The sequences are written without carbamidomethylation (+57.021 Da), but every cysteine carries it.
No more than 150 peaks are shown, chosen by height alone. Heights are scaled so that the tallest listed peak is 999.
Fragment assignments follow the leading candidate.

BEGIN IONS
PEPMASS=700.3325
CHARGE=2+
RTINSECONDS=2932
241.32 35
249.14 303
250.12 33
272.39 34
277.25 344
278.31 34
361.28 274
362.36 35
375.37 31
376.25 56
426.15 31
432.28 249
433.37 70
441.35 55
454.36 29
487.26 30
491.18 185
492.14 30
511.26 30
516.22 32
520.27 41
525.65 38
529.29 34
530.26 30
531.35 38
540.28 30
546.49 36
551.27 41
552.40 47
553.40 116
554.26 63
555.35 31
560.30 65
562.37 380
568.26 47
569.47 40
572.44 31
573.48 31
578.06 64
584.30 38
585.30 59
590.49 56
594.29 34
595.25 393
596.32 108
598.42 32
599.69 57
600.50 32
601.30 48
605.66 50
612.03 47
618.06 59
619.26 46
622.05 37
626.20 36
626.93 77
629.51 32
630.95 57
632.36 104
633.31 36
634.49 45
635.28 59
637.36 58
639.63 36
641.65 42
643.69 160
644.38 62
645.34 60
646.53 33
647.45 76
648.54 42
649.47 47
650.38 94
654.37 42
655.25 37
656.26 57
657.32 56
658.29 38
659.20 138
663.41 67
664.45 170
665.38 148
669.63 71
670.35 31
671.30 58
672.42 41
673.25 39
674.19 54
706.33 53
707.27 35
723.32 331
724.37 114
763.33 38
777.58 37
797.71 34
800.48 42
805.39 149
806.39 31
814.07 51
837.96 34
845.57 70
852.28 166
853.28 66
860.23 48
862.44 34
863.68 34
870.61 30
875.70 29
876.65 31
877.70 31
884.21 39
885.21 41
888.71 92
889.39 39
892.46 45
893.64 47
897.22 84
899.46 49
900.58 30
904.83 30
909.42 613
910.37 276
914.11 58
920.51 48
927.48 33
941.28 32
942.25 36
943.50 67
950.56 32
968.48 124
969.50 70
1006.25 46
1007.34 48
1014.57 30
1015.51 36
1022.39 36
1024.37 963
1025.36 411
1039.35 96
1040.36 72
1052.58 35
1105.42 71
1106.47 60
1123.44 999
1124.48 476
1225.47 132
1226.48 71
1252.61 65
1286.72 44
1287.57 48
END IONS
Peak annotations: 1123.44 (y9) | 1024.37 (y8) | 909.42 (y7) | 1124.48 (y9 M+1) | 1025.36 (y8 M+1) | 595.25 (y4) | 562.37 (y9++) | 277.25 (b2) | 723.32 (y5) | 249.14 (a2) | 910.37 (y7 M+1) | 361.28 (y2) | 432.28 (y3) | 491.18 (b4) | 852.28 (y6) | 643.69 (y10++) | 805.39 (b7) | 659.20 (b6-H2O) | 1225.47 (b10) | 968.48 (b8) | 553.40 (y9-H2O++) | 724.37 (y5 M+1) | 596.32 (y4 M+1) | 1039.35 (b9) | 1040.36 (b9 M+1) | 1226.48 (b10 M+1) | 969.50 (b8 M+1) | 433.37 (y3 M+1) | 853.28 (y6 M+1) | 376.25 (b3) | 706.33 (y5-NH3) | 1007.34 (y8-NH3) | 1022.39 (b9-NH3) | 362.36 (y2 M+1) | 806.39 (b7 M+1) | 492.14 (b4 M+1)
Best candidate: IYVDGEQYAWR
Certainty: secure, 99%
Mods: none
Precursor error: -4.5 ppm
Intensity explained: 60%
Backbone bonds with an ion: 10 of 10
From protein: Aspartyl/asparaginy/proline hydroxylase domain-containing protein (PP_4570, Q88E96)

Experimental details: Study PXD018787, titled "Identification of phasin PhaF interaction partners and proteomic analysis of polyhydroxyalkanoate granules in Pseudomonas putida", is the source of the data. Species: Pseudomonas putida KT2440. Protein digestion was performed with trypsin. Spectra were recorded on LTQ Orbitrap Velos using CID fragmentation. The fragment scans are low resolution (about ±0.5 m/z).